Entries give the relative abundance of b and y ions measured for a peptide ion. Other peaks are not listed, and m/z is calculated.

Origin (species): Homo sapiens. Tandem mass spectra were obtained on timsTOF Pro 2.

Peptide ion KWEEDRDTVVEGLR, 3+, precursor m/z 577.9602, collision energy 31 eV
288.203	27	y2+
315.182	5	b2+
345.224	63	y3+
474.267	28	y4+
480.215	33	b7++
522.793	72	y9++
530.738	34	b8++
573.267	59	b4+
573.336	58	y5+
580.273	58	b9++
580.307	58	y10++
629.807	46	b10++
644.828	41	y11++
672.404	23	y6+
688.294	28	b5+
694.328	64	b11++
709.350	60	y12++
722.839	52	b12++
773.452	5	y7+
802.389	100	y13++
888.479	26	y8+
1159.538	11	b9+

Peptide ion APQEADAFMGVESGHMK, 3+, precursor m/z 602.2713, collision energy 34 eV
415.212	50	y3+
426.198	57	b4+
472.234	91	y4+
488.223	43	y9++
497.235	32	b5+
559.266	50	y5+
561.757	73	y10++
612.262	47	b6+
654.789	57	y12++
683.299	61	b7+
688.308	63	y6+
787.377	82	y7+
830.368	33	b8+
844.398	53	y8+
961.408	43	b9+
975.439	44	y9+
1018.430	100	b10+
1379.608	31	y13+

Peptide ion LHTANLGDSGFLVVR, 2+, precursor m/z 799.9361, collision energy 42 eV
251.150	100	b2+
274.187	99	y2+
352.198	50	b3+
423.235	72	b4+
537.278	76	b5+
650.362	93	b6+
690.430	76	y6+
707.383	34	b7+
777.462	85	y7+
822.410	35	b8+
892.489	82	y8+
949.510	53	y9+
966.464	65	b10+
1062.594	39	y10+
1113.532	75	b11+
1176.637	54	y11+
1247.674	22	y12+
1348.722	65	y13+

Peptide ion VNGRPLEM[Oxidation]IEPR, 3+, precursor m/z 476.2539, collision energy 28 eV
272.172	23	y2+
401.214	33	y3+
500.760	40	y8++
514.298	42	y4+
578.811	31	y9++
607.322	100	y10++
661.334	18	y5+
664.343	86	y11++
766.421	21	b7+
790.376	21	y6+
913.456	25	b8+
1000.513	13	y8+

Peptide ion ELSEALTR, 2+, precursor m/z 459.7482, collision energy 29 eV
276.167	29	y2+
389.251	100	y3+
460.288	46	y4+
589.330	58	y5+
676.362	73	y6+
789.446	45	y7+

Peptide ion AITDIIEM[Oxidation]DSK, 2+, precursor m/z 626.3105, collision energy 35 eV
349.172	42	y3+
401.203	72	b4+
496.207	32	y4+
514.287	53	b5+
625.250	65	y5+
627.371	45	b6+
738.334	100	y6+
851.418	54	y7+
966.445	49	y8+
1067.493	73	y9+

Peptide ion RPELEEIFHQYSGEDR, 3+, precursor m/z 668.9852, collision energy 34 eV
496.215	65	y8++
569.749	52	y9++
576.296	100	b9++
626.291	48	y10++
640.325	80	b10++
690.813	51	y11++
721.857	37	b11++
726.305	35	y6+
754.373	33	b6+
854.364	29	y7+
867.457	25	b7+
876.397	61	y14++
924.924	55	y15++
991.423	32	y8+
1014.525	61	b8+

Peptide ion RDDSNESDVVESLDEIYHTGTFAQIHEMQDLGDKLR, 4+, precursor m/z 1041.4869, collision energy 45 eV
387.162	62	b3+
460.173	90	b8++
588.346	28	y5+
667.279	100	b12++
671.333	28	y11++
701.430	34	y6+
944.516	36	y8+
1018.407	46	b9+
1030.515	36	y18++
1075.556	26	y9+
1131.493	16	b20++
1180.576	39	y20++
1204.599	27	y10+
1246.518	19	b11+
1341.658	28	y11+
1355.099	44	b24++
1459.211	38	y25++